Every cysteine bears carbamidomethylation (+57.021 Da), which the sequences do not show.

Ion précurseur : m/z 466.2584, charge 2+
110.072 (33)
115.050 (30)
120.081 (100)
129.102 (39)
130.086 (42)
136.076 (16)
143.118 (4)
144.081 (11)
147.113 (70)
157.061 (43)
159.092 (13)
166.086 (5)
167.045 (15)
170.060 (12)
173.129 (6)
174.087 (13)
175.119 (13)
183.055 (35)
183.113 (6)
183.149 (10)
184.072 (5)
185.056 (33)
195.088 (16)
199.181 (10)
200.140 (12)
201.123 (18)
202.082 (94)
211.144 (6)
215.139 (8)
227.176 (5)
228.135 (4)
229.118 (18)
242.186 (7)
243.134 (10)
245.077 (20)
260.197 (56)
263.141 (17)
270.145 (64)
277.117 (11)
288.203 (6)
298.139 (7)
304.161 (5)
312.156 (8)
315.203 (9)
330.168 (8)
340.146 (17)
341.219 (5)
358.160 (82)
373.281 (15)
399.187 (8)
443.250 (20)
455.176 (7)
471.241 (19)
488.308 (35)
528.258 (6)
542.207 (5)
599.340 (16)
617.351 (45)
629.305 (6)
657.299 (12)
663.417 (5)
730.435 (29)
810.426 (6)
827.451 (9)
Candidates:
1. SNIEDIIK (prob. 99%)
PTMs: none
Formula: C40H70N10O15
Monoisotopic mass: 930.5022 Da
Mass error: +0.0 ppm
Matched intensity: 47%
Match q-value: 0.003
Neutral mass: 930.502 Da
Peak assignments:
110.072 (33) unknown
115.050 (30) unknown
120.081 (100) unknown
129.102 (39) y1-H2O
130.086 (42) y1-NH3
136.076 (16) unknown
143.118 (4) unknown
144.081 (11) unknown
147.113 (70) y1
157.061 (43) unknown
159.092 (13) unknown
166.086 (5) unknown
167.045 (15) unknown
170.060 (12) unknown
173.129 (6) unknown
174.087 (13) a2
175.119 (13) unknown
183.055 (35) unknown
183.113 (6) unknown
183.149 (10) unknown
184.072 (5) b2-H2O
185.056 (33) b2-NH3
195.088 (16) unknown
199.181 (10) unknown
200.140 (12) unknown
201.123 (18) unknown
202.082 (94) b2
211.144 (6) unknown
215.139 (8) unknown
227.176 (5) unknown
228.135 (4) unknown
229.118 (18) unknown
242.186 (7) y2-H2O
243.134 (10) unknown
245.077 (20) unknown
260.197 (56) y2
263.141 (17) unknown
270.145 (64) unknown
277.117 (11) unknown
288.203 (6) unknown
298.139 (7) b3-NH3
304.161 (5) unknown
312.156 (8) unknown
315.203 (9) unknown
330.168 (8) unknown
340.146 (17) unknown
341.219 (5) unknown
358.160 (82) int IED
373.281 (15) y3
399.187 (8) unknown
443.250 (20) unknown
455.176 (7) unknown
471.241 (19) int IEDI
488.308 (35) y4
528.258 (6) unknown
542.207 (5) b5-NH3
599.340 (16) y5-H2O
617.351 (45) y5
629.305 (6) unknown
657.299 (12) unknown
663.417 (5) unknown
730.435 (29) y6
810.426 (6) unknown
827.451 (9) y7-NH3

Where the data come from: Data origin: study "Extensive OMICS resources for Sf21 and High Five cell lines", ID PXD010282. The study covers Spodoptera frugiperda and Trichoplusia ni. Sample details: strain: Sf21; material: cells; extract: tryptic peptides, high pH reversed-phase prefractionated; method: MaxQuant Andromeda peak list, HCD FTMS. Enzymatic digestion was performed using trypsin. Peaks come from MaxQuant's processed lists, in which most multiply charged fragments are given as 1+.